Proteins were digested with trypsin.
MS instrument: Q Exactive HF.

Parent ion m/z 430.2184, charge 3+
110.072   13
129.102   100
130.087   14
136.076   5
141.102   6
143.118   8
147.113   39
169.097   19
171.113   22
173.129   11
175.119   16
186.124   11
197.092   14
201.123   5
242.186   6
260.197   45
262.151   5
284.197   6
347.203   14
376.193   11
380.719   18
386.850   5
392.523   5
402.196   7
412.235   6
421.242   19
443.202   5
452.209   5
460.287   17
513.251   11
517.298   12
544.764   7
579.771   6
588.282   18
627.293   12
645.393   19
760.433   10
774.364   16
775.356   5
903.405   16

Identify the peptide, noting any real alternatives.
LSGKEFNHNSR - near certain, 99%

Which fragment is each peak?
110.072 is imm. H; 173.129 is a2; 175.119 is y1; 201.123 is b2; 262.151 is y2; 376.193 is y3; 392.523 is y10(3+); 402.196 is SGKE internal; 443.202 is y7-H2O(2+); 452.209 is y7(2+); 513.251 is y4; 544.764 is y9(2+); 579.771 is y10-NH3(2+); 588.282 is y10(2+); 627.293 is y5; 774.364 is y6; 903.405 is y7